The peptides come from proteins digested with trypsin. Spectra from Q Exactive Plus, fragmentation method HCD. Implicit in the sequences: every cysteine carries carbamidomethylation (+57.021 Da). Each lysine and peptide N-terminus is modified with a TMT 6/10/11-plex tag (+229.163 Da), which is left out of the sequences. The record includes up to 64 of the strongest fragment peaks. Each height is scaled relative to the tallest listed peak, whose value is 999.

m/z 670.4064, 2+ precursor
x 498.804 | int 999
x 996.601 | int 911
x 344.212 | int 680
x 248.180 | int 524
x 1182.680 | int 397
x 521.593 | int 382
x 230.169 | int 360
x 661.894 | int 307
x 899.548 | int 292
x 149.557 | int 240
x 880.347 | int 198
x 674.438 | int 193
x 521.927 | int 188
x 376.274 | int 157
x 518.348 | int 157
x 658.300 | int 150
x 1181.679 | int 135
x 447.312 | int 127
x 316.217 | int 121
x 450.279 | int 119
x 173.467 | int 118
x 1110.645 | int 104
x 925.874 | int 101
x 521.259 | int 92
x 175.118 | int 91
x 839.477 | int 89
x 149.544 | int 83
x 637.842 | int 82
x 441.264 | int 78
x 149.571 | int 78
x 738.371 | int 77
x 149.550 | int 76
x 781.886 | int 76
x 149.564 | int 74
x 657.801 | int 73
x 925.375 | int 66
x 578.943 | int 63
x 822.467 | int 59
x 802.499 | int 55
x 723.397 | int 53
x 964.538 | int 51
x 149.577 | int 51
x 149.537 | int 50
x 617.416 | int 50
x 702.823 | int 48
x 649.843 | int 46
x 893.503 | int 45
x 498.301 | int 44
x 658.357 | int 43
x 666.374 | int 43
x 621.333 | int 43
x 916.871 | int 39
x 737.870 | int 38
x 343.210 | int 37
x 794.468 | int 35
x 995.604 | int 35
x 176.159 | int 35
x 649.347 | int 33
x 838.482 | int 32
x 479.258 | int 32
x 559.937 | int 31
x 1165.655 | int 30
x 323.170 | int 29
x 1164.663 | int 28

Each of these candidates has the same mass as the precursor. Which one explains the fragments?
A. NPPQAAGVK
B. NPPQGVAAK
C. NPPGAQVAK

NPPQGVAAK, candidate B.

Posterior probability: 99%
Fragment ions:
ion	m/z
whole tag	230.169
a1	316.217
PPQ internal	323.170
b1	344.212
y1	376.274
b2	441.264
y2	447.312
y7^2	450.279
PPQGV internal	479.258
y8^2	498.804
y3	518.348
y4	617.416
b4-17	649.347
p-17^2	661.894
b4	666.374
y5	674.438
b5	723.397
a6	794.468
y6	802.499
b6	822.467
b7	893.503
y7	899.548
b8	964.538
y8	996.601